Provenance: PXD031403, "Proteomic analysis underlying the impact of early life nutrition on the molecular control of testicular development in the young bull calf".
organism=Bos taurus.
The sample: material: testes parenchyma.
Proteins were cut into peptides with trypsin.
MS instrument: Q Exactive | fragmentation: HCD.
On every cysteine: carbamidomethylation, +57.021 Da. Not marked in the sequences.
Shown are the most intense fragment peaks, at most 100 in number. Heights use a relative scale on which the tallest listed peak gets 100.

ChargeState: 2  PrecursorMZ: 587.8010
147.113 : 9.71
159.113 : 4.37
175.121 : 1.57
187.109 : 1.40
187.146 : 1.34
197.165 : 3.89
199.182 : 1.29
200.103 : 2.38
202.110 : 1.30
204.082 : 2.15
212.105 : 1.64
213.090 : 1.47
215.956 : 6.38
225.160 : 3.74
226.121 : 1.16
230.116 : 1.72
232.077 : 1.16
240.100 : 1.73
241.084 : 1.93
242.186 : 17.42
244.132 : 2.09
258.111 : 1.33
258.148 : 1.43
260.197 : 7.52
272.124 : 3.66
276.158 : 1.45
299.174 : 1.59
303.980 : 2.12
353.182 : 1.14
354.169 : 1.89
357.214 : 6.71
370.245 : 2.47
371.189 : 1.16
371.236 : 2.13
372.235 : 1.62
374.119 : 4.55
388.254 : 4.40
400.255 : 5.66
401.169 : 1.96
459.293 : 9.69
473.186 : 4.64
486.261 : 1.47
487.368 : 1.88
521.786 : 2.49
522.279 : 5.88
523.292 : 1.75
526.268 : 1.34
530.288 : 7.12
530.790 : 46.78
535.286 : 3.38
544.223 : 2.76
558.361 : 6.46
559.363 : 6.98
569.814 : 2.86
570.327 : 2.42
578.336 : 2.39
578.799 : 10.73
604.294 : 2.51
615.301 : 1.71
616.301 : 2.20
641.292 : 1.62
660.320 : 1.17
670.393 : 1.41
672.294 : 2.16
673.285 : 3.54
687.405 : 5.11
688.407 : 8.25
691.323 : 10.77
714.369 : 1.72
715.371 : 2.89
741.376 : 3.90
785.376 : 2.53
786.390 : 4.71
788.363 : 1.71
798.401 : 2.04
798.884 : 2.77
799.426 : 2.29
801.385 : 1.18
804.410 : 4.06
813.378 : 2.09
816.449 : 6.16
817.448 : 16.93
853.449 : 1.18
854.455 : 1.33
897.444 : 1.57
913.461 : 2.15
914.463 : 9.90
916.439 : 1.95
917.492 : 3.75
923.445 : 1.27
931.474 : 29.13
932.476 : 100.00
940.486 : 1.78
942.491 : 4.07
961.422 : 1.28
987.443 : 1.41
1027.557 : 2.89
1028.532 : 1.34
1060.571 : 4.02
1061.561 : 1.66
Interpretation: QELISAQEEK
Confidence: 90%
Molecular formula: C49H83N13O20
Monoisotopic mass: 1173.5877 Da
Explained intensity: 12%
Species: Bos taurus
Observed mass: 1173.587 Da
Order taken from the database: Q1-E2, A6-E8
Interpreted peaks: {"y6": 691.323, "precursor-H2O 2+": 578.799, "y1": 147.113, "y7-H2O": 786.390, "y7": 804.410, "y8": 917.492, "y5": 604.294, "b2-NH3": 241.084, "b3-NH3": 354.169, "b2-H2O": 240.100, "a2": 230.116, "y2": 276.158, "y2-H2O": 258.148, "y9-H2O": 1028.532, "b2": 258.111, "b3": 371.189, "b3-H2O": 353.182}